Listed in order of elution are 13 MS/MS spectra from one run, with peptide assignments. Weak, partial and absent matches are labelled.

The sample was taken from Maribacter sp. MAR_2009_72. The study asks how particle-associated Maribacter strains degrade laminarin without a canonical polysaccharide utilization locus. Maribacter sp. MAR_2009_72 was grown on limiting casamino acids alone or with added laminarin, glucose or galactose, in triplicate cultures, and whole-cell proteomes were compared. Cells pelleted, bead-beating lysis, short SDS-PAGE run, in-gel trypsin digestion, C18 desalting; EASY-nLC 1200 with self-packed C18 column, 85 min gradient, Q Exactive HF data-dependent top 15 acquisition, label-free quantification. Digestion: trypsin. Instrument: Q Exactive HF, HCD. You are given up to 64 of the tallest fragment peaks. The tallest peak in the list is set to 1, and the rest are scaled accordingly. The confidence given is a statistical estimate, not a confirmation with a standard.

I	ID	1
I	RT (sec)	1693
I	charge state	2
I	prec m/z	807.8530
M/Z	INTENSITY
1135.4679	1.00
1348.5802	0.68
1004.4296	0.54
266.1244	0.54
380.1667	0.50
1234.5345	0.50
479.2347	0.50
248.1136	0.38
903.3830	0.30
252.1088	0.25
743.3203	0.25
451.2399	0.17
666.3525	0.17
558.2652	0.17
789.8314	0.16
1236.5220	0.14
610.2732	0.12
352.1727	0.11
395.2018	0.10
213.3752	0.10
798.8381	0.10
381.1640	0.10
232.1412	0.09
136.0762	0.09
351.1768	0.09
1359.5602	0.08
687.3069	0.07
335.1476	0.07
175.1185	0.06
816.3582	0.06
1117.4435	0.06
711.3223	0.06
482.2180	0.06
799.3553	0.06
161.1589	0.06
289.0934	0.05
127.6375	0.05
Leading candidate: GAHNVMTSEEYYGR at M+1
P(correct): 99%
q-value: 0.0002
Annotated peaks:
mz,ion
175.1185,y1 +R
232.1412,y2 +G
395.2018,y3 +Y
558.2652,y4 +Y
687.3069,y5 +E
903.3830,y7 +SE
1004.4296,y8 +T
1135.4679,y9 +M
1234.5345,y10 +V
1348.5802,y11 +N
743.3203,y12++ +H
266.1244,b3 +GAH
380.1667,b4 +N
479.2347,b5 +V
610.2732,b6 +M
711.3223,b7 +T
248.1136,b3-H2O
352.1727,a4
451.2399,a5
798.8381,precursor-NH3++
252.1088,internal HN
351.1768,internal HNV
482.2180,internal HNVM
136.0762,Y immonium

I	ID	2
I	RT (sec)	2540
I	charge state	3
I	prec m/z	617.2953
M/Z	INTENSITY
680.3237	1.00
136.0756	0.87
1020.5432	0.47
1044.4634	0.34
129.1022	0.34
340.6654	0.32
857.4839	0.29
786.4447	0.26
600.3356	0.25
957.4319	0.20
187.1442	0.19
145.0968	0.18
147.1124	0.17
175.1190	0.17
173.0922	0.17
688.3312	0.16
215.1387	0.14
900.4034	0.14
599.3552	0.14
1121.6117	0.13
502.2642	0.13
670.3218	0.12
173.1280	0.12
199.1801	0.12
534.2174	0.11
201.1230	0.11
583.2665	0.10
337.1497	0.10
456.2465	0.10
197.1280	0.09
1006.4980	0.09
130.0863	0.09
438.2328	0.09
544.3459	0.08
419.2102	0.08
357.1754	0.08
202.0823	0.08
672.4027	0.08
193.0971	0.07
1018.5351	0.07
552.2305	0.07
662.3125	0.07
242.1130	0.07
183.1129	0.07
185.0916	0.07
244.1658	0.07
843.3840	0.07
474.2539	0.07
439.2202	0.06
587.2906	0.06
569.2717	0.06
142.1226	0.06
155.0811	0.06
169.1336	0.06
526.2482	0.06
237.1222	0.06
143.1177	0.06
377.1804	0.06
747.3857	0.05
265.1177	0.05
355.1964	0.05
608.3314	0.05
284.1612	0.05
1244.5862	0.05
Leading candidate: TATTVMTVSGGYPGSYEK at M+1
P(correct): 99%
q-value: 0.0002
Annotated peaks:
mz,ion
147.1124,y1 +K
439.2202,y3 +YE
526.2482,y4 +S
583.2665,y5 +G
680.3237,y6 +P
340.6654,y6++
843.3840,y7 +Y
900.4034,y8 +G
957.4319,y9 +G
1044.4634,y10 +S
1244.5862,y12 +TV
173.0922,b2 +TA
474.2539,b5 +TTV
1006.4980,b11
129.1022,y1-H2O
130.0863,y1-NH3
662.3125,y6-H2O
155.0811,b2-H2O
357.1754,b4-H2O
456.2465,b5-H2O
587.2906,b6-H2O
688.3312,b7-H2O
145.0968,a2
173.1280,internal TV-CO
183.1129,internal TV-H2O
201.1230,internal TV
202.0823,internal SGG
242.1130,internal PGS
534.2174,internal PGSYE
136.0756,Y immonium

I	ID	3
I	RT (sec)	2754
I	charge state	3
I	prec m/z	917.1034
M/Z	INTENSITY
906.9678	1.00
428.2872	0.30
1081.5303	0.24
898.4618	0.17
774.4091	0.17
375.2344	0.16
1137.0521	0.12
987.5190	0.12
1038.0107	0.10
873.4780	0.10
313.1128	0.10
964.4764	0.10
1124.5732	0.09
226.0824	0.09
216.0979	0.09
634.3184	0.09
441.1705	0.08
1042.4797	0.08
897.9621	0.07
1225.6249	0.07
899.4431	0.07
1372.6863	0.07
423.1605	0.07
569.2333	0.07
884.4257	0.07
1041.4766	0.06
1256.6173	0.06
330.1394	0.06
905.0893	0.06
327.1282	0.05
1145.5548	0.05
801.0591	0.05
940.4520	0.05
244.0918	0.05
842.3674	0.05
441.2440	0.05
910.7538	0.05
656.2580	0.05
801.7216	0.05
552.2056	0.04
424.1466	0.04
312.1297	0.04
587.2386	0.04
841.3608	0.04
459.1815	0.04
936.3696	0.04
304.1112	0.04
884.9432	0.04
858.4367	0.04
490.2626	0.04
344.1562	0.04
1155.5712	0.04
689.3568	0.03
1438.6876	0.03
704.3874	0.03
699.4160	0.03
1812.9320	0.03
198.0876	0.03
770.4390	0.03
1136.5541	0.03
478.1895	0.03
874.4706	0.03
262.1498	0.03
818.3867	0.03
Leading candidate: ENSQQSFDPGGTKFTHNVGNIDISR at M+1
P(correct): 99%
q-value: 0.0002
Annotated peaks:
mz,ion
262.1498,y2 +SR
375.2344,y3 +I
490.2626,y4 +D
774.4091,y7 +GNI
873.4780,y8 +V
987.5190,y9 +N
1124.5732,y10 +H
1225.6249,y11 +T
1372.6863,y12 +F
858.4367,y16++
1812.9320,y17 +P
906.9678,y17++
964.4764,y18++ +D
1038.0107,y19++ +F
1081.5303,y20++ +S
1145.5548,y21++ +Q
244.0918,b2 +EN
459.1815,b4 +SQ
587.2386,b5 +Q
936.3696,b8 +SFD
897.9621,y17-H2O++
898.4618,y17-NH3++
1136.5541,y21-H2O++
1137.0521,y21-NH3++
226.0824,b2-H2O
313.1128,b3-H2O
441.1705,b4-H2O
569.2333,b5-H2O
656.2580,b6-H2O
216.0979,a2
910.7538,precursor-H2O+++
312.1297,internal NSQ-H2O
327.1282,internal DPGG
330.1394,internal NSQ
344.1562,internal SQQ
441.2440,internal PGGTK
478.1895,internal QSFD

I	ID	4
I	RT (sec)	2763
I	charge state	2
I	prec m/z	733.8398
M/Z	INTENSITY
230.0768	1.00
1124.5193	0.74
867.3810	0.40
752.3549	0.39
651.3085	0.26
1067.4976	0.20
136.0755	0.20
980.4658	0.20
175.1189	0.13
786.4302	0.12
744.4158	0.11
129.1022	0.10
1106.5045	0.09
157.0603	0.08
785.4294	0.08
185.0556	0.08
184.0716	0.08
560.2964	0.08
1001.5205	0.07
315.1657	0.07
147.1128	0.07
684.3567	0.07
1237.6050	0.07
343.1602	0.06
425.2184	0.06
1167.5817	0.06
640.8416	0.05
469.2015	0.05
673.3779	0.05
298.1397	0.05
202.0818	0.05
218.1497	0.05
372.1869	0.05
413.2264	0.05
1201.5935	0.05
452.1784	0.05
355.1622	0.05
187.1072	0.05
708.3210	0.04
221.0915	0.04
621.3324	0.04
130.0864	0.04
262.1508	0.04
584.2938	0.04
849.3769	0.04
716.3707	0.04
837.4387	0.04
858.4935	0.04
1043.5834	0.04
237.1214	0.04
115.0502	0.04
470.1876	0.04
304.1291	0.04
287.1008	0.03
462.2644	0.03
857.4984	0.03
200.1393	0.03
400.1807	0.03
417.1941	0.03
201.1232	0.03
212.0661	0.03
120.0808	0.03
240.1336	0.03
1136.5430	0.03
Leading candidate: NN(+0.98)IGSIDTPEYSR
P(correct): 75%
Alternatives: N(+0.98)NIGSIDTPEYSR [25%]
Annotated peaks for the first candidate:
mz,ion
175.1189,y1 +R
262.1508,y2 +S
651.3085,y5 +PEY
752.3549,y6 +T
867.3810,y7 +D
980.4658,y8 +I
1067.4976,y9 +S
1124.5193,y10 +G
1237.6050,y11 +I
230.0768,b2 +NN(+0.98)
343.1602,b3 +I
400.1807,b4 +G
849.3769,y7-H2O
1106.5045,y10-H2O
212.0661,b2-H2O
469.2015,b5-H2O
470.1876,b5-NH3
202.0818,a2
315.1657,a3
372.1869,a4
201.1232,internal SI
417.1941,internal SIDT
136.0755,Y immonium

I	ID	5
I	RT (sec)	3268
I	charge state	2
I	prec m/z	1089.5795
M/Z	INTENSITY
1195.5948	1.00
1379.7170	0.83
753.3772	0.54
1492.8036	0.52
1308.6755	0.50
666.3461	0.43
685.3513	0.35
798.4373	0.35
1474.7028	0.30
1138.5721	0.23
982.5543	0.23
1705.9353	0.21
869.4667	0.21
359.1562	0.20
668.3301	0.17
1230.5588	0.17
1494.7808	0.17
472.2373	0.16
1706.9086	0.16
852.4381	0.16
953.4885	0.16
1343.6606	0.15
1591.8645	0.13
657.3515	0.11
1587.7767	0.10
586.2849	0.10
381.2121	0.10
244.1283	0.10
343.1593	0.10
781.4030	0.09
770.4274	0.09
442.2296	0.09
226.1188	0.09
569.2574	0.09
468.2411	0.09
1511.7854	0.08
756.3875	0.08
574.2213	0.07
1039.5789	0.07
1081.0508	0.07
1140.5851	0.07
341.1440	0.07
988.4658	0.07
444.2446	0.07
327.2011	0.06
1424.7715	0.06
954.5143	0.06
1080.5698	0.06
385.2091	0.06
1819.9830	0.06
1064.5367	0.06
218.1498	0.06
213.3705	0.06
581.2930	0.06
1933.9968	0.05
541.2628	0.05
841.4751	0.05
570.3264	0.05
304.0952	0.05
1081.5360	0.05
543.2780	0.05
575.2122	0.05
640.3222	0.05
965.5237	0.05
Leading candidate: DKDINVIALGGQTVSPTSYAK at M+1
P(correct): 99%
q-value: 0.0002
Annotated peaks:
mz,ion
218.1498,y2 +AK
381.2121,y3 +Y
468.2411,y4 +S
666.3461,y6 +PT
753.3772,y7 +S
852.4381,y8 +V
953.4885,y9 +T
1081.5360,y10 +Q
1138.5721,y11 +G
1195.5948,y12 +G
1308.6755,y13 +L
1379.7170,y14 +A
1492.8036,y15 +I
1591.8645,y16 +V
1705.9353,y17 +N
1933.9968,y19 +DI
244.1283,b2 +DK
359.1562,b3 +D
472.2373,b4 +I
586.2849,b5 +N
685.3513,b6 +V
798.4373,b7 +I
869.4667,b8 +A
982.5543,b9 +L
1039.5789,b10 +G
1424.7715,b14
1511.7854,b15 +S
1064.5367,y10-NH3
226.1188,b2-H2O
341.1440,b3-H2O
569.2574,b5-NH3
668.3301,b6-NH3
781.4030,b7-NH3
965.5237,b9-NH3
1494.7808,b15-NH3
444.2446,a4
657.3515,a6
841.4751,a8
1080.5698,precursor-NH3++
327.2011,internal INV
343.1593,internal DIN
385.2091,internal TVSP
442.2296,internal DINV

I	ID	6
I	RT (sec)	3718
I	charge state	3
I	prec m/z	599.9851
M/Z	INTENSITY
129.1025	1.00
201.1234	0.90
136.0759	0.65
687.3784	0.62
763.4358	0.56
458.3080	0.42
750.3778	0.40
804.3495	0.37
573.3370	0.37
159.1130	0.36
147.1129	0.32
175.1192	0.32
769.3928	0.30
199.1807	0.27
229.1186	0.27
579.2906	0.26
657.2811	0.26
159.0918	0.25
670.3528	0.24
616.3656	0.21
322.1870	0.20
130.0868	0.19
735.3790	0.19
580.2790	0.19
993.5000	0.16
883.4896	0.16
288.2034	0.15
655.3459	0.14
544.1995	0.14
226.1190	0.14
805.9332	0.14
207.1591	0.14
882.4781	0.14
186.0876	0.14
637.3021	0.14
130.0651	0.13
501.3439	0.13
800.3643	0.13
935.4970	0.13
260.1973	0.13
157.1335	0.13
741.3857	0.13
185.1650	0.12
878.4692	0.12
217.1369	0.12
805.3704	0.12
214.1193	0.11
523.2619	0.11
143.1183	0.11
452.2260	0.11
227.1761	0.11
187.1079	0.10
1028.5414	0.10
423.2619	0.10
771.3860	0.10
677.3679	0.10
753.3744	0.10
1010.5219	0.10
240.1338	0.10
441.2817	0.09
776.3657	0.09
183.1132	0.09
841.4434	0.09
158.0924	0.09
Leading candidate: TKELWEQLNTMYLK at M+1
P(correct): 90%
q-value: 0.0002
Annotated peaks:
mz,ion
147.1129,y1 +K
260.1973,y2 +L
423.2619,y3 +Y
655.3459,y5 +TM
769.3928,y6 +N
882.4781,y7 +L
1028.5414,b8
129.1025,y1-H2O
130.0868,y1-NH3
993.5000,y8-NH3
136.0759,Y immonium
159.0918,W immonium
883.4896,y7 13C

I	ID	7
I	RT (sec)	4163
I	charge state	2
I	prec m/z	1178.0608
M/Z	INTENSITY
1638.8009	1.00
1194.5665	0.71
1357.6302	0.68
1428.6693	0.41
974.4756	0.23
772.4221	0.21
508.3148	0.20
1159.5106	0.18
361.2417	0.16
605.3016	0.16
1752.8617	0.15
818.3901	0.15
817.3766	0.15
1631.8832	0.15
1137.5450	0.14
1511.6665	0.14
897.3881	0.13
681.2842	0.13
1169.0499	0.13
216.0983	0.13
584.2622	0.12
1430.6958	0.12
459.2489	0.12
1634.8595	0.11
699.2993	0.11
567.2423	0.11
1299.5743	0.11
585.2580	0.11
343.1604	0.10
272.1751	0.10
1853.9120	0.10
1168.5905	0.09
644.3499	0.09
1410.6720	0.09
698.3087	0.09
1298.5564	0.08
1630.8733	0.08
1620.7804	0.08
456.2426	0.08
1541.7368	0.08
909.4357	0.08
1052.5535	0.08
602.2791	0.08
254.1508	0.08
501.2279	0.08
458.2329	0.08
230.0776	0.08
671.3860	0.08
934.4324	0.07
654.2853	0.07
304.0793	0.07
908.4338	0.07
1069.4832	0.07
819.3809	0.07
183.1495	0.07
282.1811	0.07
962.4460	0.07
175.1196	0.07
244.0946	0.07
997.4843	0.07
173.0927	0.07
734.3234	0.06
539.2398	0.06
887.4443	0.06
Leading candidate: ATVDNTNPLAYGYSDTYFTLK at M+1
P(correct): 99%
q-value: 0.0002
Annotated peaks:
mz,ion
361.2417,y3 +TLK
508.3148,y4 +F
671.3860,y5 +Y
772.4221,y6 +T
887.4443,y7 +D
974.4756,y8 +S
1137.5450,y9 +Y
1194.5665,y10 +G
1357.6302,y11 +Y
1428.6693,y12 +A
1541.7368,y13 +L
1638.8009,y14 +P
1752.8617,y15 +N
1853.9120,y16 +T
173.0927,b2 +AT
501.2279,b5 +VDN
602.2791,b6 +T
997.4843,b10
1410.6720,y12-H2O
1620.7804,y14-H2O
254.1508,b3-H2O
584.2622,b6-H2O
585.2580,b6-NH3
698.3087,b7-H2O
699.2993,b7-NH3
908.4338,b9-H2O
909.4357,b9-NH3
1169.0499,precursor-NH3++
216.0983,internal NT
230.0776,internal DN
282.1811,internal PLA

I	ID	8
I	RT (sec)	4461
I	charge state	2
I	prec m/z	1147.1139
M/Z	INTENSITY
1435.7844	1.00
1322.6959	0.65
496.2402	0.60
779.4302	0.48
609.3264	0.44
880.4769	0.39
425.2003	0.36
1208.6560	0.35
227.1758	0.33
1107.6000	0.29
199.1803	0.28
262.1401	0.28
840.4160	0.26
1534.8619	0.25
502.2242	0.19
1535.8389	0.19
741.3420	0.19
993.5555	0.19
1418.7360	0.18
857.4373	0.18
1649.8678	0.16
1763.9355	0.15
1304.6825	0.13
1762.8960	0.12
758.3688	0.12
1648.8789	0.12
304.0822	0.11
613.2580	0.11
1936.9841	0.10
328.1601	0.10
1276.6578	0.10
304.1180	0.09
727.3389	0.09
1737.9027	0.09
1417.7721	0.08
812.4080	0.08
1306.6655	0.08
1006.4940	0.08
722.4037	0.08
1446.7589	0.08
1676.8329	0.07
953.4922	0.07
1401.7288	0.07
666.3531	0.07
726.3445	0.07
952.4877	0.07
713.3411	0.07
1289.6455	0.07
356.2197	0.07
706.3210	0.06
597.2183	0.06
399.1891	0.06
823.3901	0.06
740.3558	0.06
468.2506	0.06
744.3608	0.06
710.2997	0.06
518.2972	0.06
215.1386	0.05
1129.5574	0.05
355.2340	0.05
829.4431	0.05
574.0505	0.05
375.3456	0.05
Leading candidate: LLQSSN(+0.98)NVLNTNLTGLLAYDK at M+1
P(correct): 45%
Alternatives: LLQSSNN(+0.98)VLNTNLTGLLAYDK at M+1 [30%]; LLQ(+0.98)SSNNVLNTNLTGLLAYDK at M+1 [15%]
Annotated peaks for the first candidate:
mz,ion
262.1401,y2 +DK
425.2003,y3 +Y
496.2402,y4 +A
609.3264,y5 +L
722.4037,y6 +L
779.4302,y7 +G
880.4769,y8 +T
993.5555,y9 +L
1107.6000,y10 +N
1208.6560,y11 +T
1322.6959,y12 +N
1435.7844,y13 +L
1534.8619,y14 +V
1648.8789,y15 +N
1763.9355,y16 +N(+0.98)
227.1758,b2 +LL
355.2340,b3 +Q
758.3688,b7
857.4373,b8 +V
1304.6825,y12-H2O
1417.7721,y13-H2O
1418.7360,y13-NH3
740.3558,b7-H2O
741.3420,b7-NH3
840.4160,b8-NH3
953.4922,b9-NH3
199.1803,a2
829.4431,a8
215.1386,internal LT

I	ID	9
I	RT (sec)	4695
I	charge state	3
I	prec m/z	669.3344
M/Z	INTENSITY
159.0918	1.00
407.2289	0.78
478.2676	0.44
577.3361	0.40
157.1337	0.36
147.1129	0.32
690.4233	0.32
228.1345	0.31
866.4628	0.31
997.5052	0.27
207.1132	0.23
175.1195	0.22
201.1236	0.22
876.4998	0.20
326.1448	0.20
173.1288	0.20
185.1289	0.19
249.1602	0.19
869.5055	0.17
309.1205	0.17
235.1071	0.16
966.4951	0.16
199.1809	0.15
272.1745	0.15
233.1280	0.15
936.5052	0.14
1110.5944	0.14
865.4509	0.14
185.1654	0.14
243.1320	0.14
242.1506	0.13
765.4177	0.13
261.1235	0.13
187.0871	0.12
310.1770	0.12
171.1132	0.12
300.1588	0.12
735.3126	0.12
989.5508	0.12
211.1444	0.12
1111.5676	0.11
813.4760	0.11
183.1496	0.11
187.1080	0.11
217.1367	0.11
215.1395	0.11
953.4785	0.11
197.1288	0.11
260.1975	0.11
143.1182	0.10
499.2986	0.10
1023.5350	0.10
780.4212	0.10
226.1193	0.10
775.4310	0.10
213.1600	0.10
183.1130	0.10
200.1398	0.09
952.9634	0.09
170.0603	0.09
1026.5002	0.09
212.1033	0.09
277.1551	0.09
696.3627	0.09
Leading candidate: AIGYFNNDSFWLVAPYK at M+1
P(correct): 95%
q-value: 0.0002
Annotated peaks:
mz,ion
147.1129,y1 +K
310.1770,y2 +Y
407.2289,y3 +P
478.2676,y4 +A
577.3361,y5 +V
690.4233,y6 +L
876.4998,y7 +W
1110.5944,y9 +SF
185.1289,b2 +AI
242.1506,b3 +G
157.1337,a2
159.0918,W immonium

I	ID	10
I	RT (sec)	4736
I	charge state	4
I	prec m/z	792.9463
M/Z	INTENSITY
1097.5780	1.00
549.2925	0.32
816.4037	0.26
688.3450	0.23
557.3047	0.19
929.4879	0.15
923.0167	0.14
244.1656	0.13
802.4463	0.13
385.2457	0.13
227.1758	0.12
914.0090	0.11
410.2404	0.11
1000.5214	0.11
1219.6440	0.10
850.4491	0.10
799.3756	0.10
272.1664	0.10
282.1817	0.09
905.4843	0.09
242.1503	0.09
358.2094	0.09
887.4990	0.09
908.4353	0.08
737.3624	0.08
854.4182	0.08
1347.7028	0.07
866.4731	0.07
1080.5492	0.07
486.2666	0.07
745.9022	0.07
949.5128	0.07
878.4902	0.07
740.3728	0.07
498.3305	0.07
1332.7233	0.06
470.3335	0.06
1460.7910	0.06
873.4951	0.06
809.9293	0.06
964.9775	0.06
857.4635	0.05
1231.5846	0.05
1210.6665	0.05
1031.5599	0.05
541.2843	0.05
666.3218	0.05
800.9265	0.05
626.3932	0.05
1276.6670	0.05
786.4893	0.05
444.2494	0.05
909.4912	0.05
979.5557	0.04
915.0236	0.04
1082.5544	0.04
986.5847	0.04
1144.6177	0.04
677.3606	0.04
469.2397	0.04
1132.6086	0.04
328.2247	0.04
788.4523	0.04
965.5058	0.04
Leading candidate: ILTGIQSTGTPHLGNILGAIIPAIQMAQNPK at M+1
P(correct): 99%
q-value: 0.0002
Annotated peaks:
mz,ion
244.1656,y2 +PK
358.2094,y3 +N
486.2666,y4 +Q
557.3047,y5 +A
688.3450,y6 +M
816.4037,y7 +Q
929.4879,y8 +I
1000.5214,y9 +A
1097.5780,y10 +P
549.2925,y10++
1210.6665,y11 +I
227.1758,b2 +IL
328.2247,b3 +T
385.2457,b4 +G
498.3305,b5 +I
626.3932,b6 +Q
745.9022,b15++
802.4463,b16++ +I
887.4990,b18++ +LG
923.0167,b19++ +A
979.5557,b20++ +I
469.2397,y4-NH3
799.3756,y7-NH3
1080.5492,y10-NH3
878.4902,b18-H2O++
914.0090,b19-H2O++
470.3335,a5
242.1503,internal IQ
282.1817,internal IPA
410.2404,internal PAIQ
541.2843,internal PAIQM

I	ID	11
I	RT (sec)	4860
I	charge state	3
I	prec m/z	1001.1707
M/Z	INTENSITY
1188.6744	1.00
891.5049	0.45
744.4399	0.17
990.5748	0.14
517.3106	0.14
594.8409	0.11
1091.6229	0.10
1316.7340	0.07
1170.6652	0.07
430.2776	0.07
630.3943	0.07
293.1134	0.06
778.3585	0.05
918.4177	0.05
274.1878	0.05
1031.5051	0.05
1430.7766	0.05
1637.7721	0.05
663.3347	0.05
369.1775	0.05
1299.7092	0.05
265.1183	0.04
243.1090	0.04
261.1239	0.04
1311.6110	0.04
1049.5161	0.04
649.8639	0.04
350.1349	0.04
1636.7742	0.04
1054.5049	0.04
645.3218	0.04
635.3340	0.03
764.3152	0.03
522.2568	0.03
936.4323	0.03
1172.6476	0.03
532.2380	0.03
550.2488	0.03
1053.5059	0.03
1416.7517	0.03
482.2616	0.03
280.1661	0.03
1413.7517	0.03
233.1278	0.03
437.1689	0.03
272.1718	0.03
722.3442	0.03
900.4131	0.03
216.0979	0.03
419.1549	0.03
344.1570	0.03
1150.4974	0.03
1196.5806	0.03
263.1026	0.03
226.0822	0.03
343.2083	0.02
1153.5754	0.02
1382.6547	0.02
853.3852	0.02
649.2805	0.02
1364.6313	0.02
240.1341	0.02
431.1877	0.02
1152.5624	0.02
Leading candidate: YEGSLLDGTLFDASTNQPTVFNLSGVVR at M+1
P(correct): 99%
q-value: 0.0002
Annotated peaks:
mz,ion
274.1878,y2 +VR
430.2776,y4 +GV
517.3106,y5 +S
630.3943,y6 +L
744.4399,y7 +N
891.5049,y8 +F
990.5748,y9 +V
1091.6229,y10 +T
1188.6744,y11 +P
594.8409,y11++
1316.7340,y12 +Q
1430.7766,y13 +N
293.1134,b2 +YE
350.1349,b3 +G
437.1689,b4 +S
550.2488,b5 +L
663.3347,b6 +L
778.3585,b7 +D
936.4323,b9 +GT
1049.5161,b10 +L
1196.5806,b11 +F
1311.6110,b12 +D
1382.6547,b13 +A
1170.6652,y11-H2O
1299.7092,y12-NH3
649.8639,y12-H2O++
1413.7517,y13-NH3
419.1549,b4-H2O
532.2380,b5-H2O
645.3218,b6-H2O
918.4177,b9-H2O
1031.5051,b10-H2O
1364.6313,b13-H2O
265.1183,a2
522.2568,a5
216.0979,internal TN
243.1090,internal NQ
263.1026,internal FD
344.1570,internal TNQ
431.1877,internal STNQ

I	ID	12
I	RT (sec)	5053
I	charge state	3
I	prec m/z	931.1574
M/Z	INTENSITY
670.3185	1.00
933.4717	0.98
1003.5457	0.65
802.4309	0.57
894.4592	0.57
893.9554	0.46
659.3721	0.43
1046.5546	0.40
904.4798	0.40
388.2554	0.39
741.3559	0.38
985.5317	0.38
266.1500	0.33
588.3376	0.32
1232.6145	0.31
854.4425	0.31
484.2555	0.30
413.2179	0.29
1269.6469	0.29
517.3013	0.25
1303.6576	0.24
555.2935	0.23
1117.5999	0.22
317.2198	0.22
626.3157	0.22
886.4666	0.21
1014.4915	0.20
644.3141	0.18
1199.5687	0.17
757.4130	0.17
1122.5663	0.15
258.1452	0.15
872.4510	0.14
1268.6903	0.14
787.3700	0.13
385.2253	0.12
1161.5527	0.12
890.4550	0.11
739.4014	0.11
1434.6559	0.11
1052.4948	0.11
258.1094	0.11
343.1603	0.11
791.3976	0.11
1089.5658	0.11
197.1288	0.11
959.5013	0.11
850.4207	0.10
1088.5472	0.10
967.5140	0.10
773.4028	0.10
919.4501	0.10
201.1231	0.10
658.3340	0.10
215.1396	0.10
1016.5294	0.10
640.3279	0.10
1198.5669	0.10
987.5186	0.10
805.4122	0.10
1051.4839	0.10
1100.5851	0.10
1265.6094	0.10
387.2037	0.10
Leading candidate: VGADTTIIFVPPAFAADAIMEAAEAGIK at M+2
P(correct): 90%
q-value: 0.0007
Annotated peaks:
mz,ion
317.2198,y3 +GIK
388.2554,y4 +A
517.3013,y5 +E
588.3376,y6 +A
659.3721,y7 +A
919.4501,y9 +ME
343.1603,b4
658.3340,b7 +TTI
640.3279,b7-H2O

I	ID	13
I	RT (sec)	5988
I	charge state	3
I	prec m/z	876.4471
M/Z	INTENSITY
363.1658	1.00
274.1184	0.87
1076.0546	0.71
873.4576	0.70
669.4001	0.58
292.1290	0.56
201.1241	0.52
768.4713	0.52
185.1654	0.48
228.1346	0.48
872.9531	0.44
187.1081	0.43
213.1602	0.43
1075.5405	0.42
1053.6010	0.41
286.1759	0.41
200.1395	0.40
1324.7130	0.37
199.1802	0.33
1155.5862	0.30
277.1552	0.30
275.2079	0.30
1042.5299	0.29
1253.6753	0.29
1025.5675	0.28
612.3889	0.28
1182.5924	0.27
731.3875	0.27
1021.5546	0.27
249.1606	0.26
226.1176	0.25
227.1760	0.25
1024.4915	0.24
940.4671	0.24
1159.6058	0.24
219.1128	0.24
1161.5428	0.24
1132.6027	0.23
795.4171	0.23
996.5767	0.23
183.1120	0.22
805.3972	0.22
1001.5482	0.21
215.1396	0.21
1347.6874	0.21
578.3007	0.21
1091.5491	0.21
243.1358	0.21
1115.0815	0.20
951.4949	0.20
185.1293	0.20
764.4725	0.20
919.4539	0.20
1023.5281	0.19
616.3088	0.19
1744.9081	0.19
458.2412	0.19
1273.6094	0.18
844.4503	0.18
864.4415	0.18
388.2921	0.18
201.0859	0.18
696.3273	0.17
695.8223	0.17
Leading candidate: GSFAIYLEPWHADIFDFLDLKK at M+2
P(correct): 90%
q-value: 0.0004
Annotated peaks:
mz,ion
275.2079,y2 +KK
388.2921,y3 +L
1025.5675,y8
1253.6753,y10 +DI
1324.7130,y11 +A
731.3875,y12++ +H
1744.9081,y14 +PW
872.9531,y14++
1075.5405,y17++ +YLE
292.1290,b3 +GSF
363.1658,b4 +A
864.4415,y14-NH3++
274.1184,b3-H2O
458.2412,b5-H2O
873.4576,y14++ 13C